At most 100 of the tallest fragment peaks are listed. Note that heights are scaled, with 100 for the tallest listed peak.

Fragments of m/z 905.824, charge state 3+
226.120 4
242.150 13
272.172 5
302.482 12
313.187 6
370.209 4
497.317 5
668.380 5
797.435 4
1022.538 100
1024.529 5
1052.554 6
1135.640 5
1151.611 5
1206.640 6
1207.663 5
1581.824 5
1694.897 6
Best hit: GLAALGFGHVEVGTVTAIPQEGNPKPR (prob. 90%)
Precursor neutral mass: 2714.450 Da
Peak identities: int(PQ) (226.120), b3 (242.150), y2 (272.172), b4 (313.187), y4 (497.317), y6 (668.380), y7 (797.435), y9 (1022.538), b21^2 (1024.529), b11 (1052.554), y10 (1135.640), b12 (1151.611), y11 (1206.640)

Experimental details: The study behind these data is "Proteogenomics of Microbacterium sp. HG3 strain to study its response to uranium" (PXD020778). Sample origin: Microbacterium sp. Experimental condition: strain: HG3. Peptides were produced with trypsin as the protease. MS instrument: Q Exactive HF.